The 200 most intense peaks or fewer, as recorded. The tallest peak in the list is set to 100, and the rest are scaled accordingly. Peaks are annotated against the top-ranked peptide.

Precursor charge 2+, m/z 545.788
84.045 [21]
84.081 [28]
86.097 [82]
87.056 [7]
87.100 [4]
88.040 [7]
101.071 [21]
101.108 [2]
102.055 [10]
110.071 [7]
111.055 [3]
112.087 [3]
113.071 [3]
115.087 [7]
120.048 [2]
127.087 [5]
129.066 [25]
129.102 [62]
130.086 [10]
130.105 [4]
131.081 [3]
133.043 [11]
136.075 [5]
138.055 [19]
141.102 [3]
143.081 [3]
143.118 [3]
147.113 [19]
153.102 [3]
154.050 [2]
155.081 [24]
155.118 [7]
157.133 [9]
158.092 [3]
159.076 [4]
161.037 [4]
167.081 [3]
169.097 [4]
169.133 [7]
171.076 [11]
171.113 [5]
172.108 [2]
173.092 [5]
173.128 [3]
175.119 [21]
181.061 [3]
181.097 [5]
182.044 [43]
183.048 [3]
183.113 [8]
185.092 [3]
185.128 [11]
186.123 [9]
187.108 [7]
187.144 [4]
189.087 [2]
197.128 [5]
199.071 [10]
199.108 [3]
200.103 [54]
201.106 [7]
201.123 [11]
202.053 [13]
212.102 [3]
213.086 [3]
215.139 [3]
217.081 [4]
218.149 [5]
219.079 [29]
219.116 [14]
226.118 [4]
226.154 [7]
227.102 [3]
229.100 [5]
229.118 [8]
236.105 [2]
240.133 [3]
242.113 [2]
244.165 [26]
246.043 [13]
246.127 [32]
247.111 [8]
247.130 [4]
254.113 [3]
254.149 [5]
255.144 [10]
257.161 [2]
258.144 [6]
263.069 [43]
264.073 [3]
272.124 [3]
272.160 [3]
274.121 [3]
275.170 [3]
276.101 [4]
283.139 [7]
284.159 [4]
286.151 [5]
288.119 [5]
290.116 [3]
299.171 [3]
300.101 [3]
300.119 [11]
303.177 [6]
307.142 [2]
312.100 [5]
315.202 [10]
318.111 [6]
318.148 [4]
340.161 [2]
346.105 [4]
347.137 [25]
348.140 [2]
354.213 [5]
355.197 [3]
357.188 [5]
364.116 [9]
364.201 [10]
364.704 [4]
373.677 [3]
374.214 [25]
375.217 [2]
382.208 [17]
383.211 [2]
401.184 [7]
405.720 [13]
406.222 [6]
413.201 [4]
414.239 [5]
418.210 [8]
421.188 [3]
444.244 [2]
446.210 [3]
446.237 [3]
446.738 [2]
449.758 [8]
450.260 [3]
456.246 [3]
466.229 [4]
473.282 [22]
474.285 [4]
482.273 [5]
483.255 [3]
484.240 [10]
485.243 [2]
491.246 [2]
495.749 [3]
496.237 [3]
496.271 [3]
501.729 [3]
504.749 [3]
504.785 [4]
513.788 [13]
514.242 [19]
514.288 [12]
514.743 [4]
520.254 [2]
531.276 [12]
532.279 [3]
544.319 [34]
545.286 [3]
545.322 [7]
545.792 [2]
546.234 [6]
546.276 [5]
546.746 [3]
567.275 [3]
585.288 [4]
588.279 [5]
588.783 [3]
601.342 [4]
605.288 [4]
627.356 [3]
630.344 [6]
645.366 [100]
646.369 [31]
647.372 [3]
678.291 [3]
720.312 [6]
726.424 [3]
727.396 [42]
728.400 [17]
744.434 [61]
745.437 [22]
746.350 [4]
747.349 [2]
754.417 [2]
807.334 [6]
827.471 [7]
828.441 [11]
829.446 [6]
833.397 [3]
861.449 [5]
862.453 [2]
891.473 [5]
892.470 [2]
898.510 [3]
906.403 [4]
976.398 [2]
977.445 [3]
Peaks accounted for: 84.045 immonium Q-NH3 | 101.071 a2 | 111.055 b2-H2O | 112.087 immonium R-NH3 | 129.066 b2 | 158.092 y1-NH3 | 172.108 a3 | 175.119 y1 | 200.103 b3 | 201.106 b3 iso1 | 254.149 VTA-H2O internal | 272.160 VTA internal | 283.139 b4-CH4SO | 286.151 y2-NH3 | 290.116 AAM[Oxidation] internal | 299.171 VAQ internal | 303.177 y2 | 318.148 AM[Oxidation]V internal | 347.137 b4 | 348.140 b4 iso1 | 357.188 y3-NH3 | 374.214 y3 | 375.217 y3 iso1 | 382.208 b5-CH4SO | 383.211 b5-CH4SO iso1 | 414.239 y8-CH4SO^2+ | 418.210 a5 | 446.210 b5 | 446.237 y8^2+ | 446.738 y8^2+ iso1 | 473.282 y4 | 474.285 y4 iso1 | 483.255 b6-CH4SO | 513.788 prec-CH4SO^2+ | 514.288 prec-CH4SO^2+ iso1 | 627.356 y6-H2O | 645.366 y6 | 646.369 y6 iso1 | 647.372 y6 iso2 | 726.424 y7-H2O | 744.434 y7 | 745.437 y7 iso1 | 827.471 y8-CH4SO | 891.473 y8 | 892.470 y8 iso1 | 898.510 y9-CH4SO
Sequence: GAAM[Oxidation]VTAVAQR
Reliability: 0.99
Elemental formula: C44H79N15O15S | Monoisotopic mass: 1089.5601 Da | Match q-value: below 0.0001 | Species: Sparus aurata | Stretches of unproven order: G1-A2, T6-A7
Another precursor seems to contribute: IDDPEVNC[Carbamidomethyl]K (2+, m/z 545.25): 147.113 y1 | 229.118 b2 | 307.142 y2 | 421.188 y3 | 520.254 y4 | 746.350 y6 | 976.398 y8

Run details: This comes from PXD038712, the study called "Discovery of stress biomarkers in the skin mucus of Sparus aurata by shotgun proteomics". Taxonomy: Sparus aurata. Sample conditions: material: skin mucus; treatment: hypoxia. enzyme=trypsin. Tandem mass spectra were obtained on Q Exactive.